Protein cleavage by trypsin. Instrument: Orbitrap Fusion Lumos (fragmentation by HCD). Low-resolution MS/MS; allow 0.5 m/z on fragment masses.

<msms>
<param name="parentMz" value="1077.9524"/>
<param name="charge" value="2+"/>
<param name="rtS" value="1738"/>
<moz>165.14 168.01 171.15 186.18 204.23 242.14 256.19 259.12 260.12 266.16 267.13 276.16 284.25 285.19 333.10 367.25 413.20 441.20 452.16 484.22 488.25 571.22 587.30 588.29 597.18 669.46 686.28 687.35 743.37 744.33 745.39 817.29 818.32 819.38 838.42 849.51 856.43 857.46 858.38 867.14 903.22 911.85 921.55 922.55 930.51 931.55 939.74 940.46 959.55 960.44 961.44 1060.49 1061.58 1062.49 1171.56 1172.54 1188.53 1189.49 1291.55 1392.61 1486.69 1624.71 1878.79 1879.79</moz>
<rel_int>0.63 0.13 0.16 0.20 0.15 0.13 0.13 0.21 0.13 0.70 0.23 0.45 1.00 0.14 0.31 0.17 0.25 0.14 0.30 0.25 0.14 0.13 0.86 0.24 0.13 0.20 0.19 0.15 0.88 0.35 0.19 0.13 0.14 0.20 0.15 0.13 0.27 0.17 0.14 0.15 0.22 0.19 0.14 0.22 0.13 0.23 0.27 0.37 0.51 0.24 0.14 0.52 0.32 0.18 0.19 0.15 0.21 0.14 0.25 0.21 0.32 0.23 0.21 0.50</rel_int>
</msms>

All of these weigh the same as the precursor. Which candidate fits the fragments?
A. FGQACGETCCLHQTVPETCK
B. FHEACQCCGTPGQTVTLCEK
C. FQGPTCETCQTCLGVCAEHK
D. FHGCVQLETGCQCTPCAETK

C (FQGPTCETCQTCLGVCAEHK). Matched ions (b and y): 4 for A, 8 for B, 18 for C and 3 for D.

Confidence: 99%
Explained peaks: b2-NH3 = 259.12; y2-H2O = 266.16; b2 = 276.16; y2 = 284.25; b3 = 333.10; y3 or b4-NH3 = 413.20; y4 = 484.22; y5 = 587.30; y5+i = 588.29; y6 = 686.28; y7 = 743.37; y7+i = 744.33; y8-H2O = 838.42; y8 = 856.43; y8+i = 857.46; y17²⁺ = 911.85; y18-H2O²⁺ = 931.55; y18²⁺ = 940.46; y9 = 959.55; y9+i = 960.44; y10 = 1060.49; y10+i = 1061.58; y11-NH3 = 1171.56; y11-NH3+i = 1172.54; y11 = 1188.53; y11+i = 1189.49; y12 = 1291.55; y13 = 1392.61; y15 = 1624.71; y18 = 1879.79